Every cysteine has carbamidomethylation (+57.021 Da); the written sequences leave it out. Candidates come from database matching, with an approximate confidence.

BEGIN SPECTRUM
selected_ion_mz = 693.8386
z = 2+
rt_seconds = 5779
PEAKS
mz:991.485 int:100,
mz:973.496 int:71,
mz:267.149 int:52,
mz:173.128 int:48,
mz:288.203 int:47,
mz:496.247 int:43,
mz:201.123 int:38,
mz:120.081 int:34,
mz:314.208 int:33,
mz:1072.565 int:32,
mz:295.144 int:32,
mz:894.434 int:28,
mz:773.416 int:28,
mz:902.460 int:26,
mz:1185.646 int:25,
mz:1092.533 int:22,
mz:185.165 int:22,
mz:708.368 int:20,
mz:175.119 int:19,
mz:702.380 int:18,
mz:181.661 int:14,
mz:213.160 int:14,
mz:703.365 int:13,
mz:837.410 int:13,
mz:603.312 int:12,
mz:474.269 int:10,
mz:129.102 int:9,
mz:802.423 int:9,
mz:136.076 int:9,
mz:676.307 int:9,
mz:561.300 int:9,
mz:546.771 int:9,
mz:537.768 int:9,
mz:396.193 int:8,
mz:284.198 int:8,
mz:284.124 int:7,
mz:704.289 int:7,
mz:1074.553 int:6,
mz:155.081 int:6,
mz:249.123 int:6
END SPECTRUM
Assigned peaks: 120.081: immonium F, 155.081: internal PG, 175.119: y1, 249.123: internal FT, 267.149: a2, 284.124: internal PGE, 288.203: y2, 295.144: b2, 396.193: b3, 474.269: y4, 496.247: y9^2+, 537.768: y10-18^2+, 546.771: y10^2+, 561.300: y5, 708.368: y6, 837.410: y7, 894.434: y8, 991.485: y9, 1092.533: y10
Interpretation: FFTPGEFSADLR (0.99)
Molecular formula: C65H91N15O19; Calculated mass: 1385.6616 Da; Mass error: +0.8 ppm; Bond coverage: 9 of 11; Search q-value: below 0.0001; Protein match: Nitrate reductase alpha subunit (narG, P9WJQ3); Observed mass: 1385.663 Da

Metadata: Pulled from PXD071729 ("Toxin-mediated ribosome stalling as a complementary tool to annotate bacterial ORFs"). Material from Mycobacterium tuberculosis H37Rv was analysed. Enzymatic digestion was performed using trypsin. The measurements were made on Orbitrap Eclipse.